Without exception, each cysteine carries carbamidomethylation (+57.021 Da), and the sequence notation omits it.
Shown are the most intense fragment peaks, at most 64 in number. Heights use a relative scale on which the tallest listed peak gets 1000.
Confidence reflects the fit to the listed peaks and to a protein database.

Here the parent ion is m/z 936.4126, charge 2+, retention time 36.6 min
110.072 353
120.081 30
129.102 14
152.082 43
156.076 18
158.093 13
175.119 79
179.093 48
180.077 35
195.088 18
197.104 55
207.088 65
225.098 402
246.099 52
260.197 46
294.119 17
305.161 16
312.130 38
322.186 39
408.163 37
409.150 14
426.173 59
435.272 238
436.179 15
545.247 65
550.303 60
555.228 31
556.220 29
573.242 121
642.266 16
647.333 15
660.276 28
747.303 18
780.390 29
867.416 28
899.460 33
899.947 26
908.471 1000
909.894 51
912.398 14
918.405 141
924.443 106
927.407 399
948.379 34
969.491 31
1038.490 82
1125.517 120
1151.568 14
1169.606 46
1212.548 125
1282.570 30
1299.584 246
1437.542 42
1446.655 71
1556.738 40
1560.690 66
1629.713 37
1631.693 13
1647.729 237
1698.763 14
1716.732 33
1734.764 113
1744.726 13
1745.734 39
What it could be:
- HSSNFSSSNGSTEDLFR - 0.99
Formula: C77H114N24O31
Explained intensity: 67%
Protein: Rab11 family-interacting protein 4 (RAB11FIP4, Q86YS3)
Location: 314-330
Measured neutral mass: 1870.811 Da
Residues whose order the peaks leave open: T12-E13
Matched peaks:
* 110.072 = immonium H
* 120.081 = immonium F
* 158.093 = y1-NH3
* 175.119 = y1
* 197.104 = a2
* 207.088 = b2-H2O
* 225.098 = b2
* 294.119 = b3-H2O
* 305.161 = y2-NH3
* 312.130 = b3
* 322.186 = y2
* 408.163 = b4-H2O
* 409.150 = b4-NH3
* 426.173 = b4
* 435.272 = y3
* 545.247 = a5
* 550.303 = y4
* 555.228 = b5-H2O
* 556.220 = b5-NH3
* 573.242 = b5
* 642.266 = b6-H2O
* 660.276 = b6
* 747.303 = b7
* 780.390 = y6
* 867.416 = y7
* 924.443 = y8
* 927.407 = precursor-H2O(2+)
* 948.379 = b9
* 1038.490 = y9
* 1125.517 = y10
* 1212.548 = y11
* 1282.570 = y12-NH3
* 1299.584 = y12
* 1437.542 = b14
* 1446.655 = y13
* 1560.690 = y14
* 1629.713 = y15-H2O
* 1647.729 = y15
* 1716.732 = y16-H2O
* 1734.764 = y16

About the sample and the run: The sample derives from Homo sapiens. Frag. method: HCD.